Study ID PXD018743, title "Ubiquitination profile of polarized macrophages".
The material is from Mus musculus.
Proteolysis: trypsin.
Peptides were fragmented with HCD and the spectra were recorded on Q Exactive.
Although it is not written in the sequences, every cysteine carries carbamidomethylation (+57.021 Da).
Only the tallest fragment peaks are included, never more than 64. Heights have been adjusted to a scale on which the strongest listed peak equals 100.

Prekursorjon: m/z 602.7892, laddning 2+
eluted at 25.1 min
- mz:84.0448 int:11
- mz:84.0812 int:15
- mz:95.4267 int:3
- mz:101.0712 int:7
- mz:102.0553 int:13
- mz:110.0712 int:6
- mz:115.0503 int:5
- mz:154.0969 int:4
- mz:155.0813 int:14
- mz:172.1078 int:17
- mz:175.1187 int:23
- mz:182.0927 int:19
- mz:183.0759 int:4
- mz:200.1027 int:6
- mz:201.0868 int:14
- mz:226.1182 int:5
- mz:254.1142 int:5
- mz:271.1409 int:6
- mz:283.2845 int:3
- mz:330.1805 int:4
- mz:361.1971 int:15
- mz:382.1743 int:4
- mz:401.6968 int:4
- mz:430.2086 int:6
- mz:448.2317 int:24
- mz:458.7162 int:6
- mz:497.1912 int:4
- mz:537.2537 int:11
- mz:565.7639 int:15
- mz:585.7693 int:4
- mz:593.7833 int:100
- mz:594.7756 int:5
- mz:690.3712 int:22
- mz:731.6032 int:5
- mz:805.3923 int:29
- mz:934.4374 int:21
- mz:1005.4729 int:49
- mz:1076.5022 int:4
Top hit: QAAEDK(gg)SWR (prob. 0.99)
Modifications: a diglycine remnant of ubiquitin on K6; Chemical formula: C50H77N17O18; Share of listed intensity explained: 78%; Cleavages seen: 8 of 8; Neutral mass: 1203.564 Da; Order taken from the database: none
Assigned peaks:
84.0448 imm(E-H2O)
101.0712 a1
102.0553 imm(E)
172.1078 a2
175.1187 y1
182.0927 b2-H2O
183.0759 b2-NH3
200.1027 b2
201.0868 internal AE
254.1142 b3-NH3
271.1409 b3
361.1971 y2
382.1743 b4-H2O
448.2317 y3
458.7162 y6-H2O^2+
593.7833 precursor-H2O^2+
690.3712 y4
805.3923 y5
934.4374 y6
1005.4729 y7
1076.5022 y8